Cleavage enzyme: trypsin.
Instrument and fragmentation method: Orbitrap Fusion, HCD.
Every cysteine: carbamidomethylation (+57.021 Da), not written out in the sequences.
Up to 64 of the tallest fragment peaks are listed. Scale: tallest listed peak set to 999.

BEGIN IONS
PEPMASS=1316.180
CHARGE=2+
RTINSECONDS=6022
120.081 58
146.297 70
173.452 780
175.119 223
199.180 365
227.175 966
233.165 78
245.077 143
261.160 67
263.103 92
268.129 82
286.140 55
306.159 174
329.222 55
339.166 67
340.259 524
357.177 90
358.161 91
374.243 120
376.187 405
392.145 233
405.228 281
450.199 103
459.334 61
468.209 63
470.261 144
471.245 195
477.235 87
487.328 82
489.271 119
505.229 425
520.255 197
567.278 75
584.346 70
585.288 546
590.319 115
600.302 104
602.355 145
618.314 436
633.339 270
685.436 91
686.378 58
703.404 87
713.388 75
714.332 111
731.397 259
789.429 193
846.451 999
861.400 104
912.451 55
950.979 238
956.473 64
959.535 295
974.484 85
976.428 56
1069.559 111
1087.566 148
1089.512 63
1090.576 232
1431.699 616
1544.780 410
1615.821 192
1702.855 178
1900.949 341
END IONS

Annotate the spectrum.
Imm-F 120.081, y1 175.119, a2 199.180, b2 227.175, int LF-CO 233.165, int DE 245.077, int LF 261.160, int FD 263.103, int PTS-H2O 268.129, int PTS 286.140, y2 306.159, b3 340.259, int PTSA 357.177, int ILF 374.243, int LFD 376.187, int FDE 392.145, y3 405.228, a4 459.334, int PTSAL 470.261, b4 487.328, int ILFD 489.271, int LFDE 505.229, y4 520.255, b5-H2O 584.346, int PTSALD 585.288, b5 602.355, y5 633.339, a6 703.404, b6-H2O 713.388, b6 731.397, y7 789.429, y8 846.451, y18++ 950.979, y9 959.535, b10-H2O 1069.559, b10 1087.566, y10 1090.576, y13 1431.699, y14 1544.780, y15 1615.821, y16 1702.855, y18 1900.949

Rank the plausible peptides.
1. IILFDEPTSALDPEMIGGVLDVMR (99%)